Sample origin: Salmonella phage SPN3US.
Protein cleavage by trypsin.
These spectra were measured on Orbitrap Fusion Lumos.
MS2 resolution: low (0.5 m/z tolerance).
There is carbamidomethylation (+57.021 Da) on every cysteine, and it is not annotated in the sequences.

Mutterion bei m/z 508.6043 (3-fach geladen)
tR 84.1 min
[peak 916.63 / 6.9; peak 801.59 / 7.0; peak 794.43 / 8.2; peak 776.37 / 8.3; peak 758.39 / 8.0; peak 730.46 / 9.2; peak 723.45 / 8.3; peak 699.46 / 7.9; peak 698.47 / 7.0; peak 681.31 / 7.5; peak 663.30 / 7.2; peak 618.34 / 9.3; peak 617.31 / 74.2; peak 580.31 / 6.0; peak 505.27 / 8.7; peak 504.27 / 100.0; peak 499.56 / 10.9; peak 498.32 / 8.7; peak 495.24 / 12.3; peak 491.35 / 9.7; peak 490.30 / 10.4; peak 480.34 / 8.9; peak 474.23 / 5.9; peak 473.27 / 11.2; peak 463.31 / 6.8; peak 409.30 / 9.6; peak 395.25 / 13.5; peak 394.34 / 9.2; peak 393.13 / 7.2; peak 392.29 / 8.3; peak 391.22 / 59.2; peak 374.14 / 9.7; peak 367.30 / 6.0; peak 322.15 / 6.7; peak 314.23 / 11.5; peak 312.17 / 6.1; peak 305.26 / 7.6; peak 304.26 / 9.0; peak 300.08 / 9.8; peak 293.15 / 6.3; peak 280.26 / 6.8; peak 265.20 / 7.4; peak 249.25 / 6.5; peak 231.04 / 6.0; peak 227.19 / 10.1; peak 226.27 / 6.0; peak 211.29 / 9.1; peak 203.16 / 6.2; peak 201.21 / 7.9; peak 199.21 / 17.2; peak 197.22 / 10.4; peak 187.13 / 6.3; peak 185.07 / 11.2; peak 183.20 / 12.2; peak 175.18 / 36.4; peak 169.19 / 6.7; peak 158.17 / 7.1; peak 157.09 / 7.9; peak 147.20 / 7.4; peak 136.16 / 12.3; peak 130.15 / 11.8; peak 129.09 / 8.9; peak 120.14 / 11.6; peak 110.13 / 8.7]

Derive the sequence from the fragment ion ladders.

Precursor: m/z 508.6043; charge: 3+; neutral mass: 1522.791 Da.

The y-ion series, read from the C-terminus, with a start of 19.018 (water plus a proton):
y1 175.18: +156.16 = R
y2 304.26: +129.08 = E
y3 391.22: +86.96 = S
y4 504.27: +113.05 = L/I
y5 617.31: +113.04 = L/I
y6 730.46: +113.15 = L/I
y7 801.59: +71.13 = A
y8 916.63: +115.04 = D
MH+ exceeds the last y ion by 607.17, corresponding to a gap, left open

b ladder from the N-terminus, baseline proton = 1.007:
b2 203.16: +202.15 = a gap that may be A + M, or D + S, or T + T (this step gives no order)
b4 495.24: +292.08 = a gap that may be E + Y (this step gives no order)
b6 723.45: +228.21 = a gap that may be D + L/I, or E + V, or M + P, or N + N (this step gives no order)
b7 794.43: +70.98 = A

b 495.24 plus y 916.63 differs from the neutral mass plus two protons by 112.94 = L/I

The steps fix [202.15][292.08]LDALLLSER, where a mass stands for residues that they leave open. L stands for leucine or isoleucine, which have the same mass.

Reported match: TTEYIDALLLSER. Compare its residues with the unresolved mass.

TT weighs 202.095, for the gap of 202.15.
EY weighs 292.106, for the gap of 292.08.
Total: 1522.788 Da calculated, 1522.791 Da from the precursor.

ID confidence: very high
Peak assignments: {"Y immonium": 136.16, "y1-H2O": 157.09, "y1": 175.18, "b2-H2O": 185.07, "b2": 203.16, "y2": 304.26, "b3-H2O": 314.23, "y3-NH3": 374.14, "y3": 391.22, "y3 isotope": 392.29, "b4": 495.24, "y4": 504.27, "y4 isotope": 505.27, "a5": 580.31, "y5": 617.31, "y5 isotope": 618.34, "b6": 723.45, "y6": 730.46, "b7-H2O": 776.37, "b7": 794.43, "y7": 801.59, "y8": 916.63}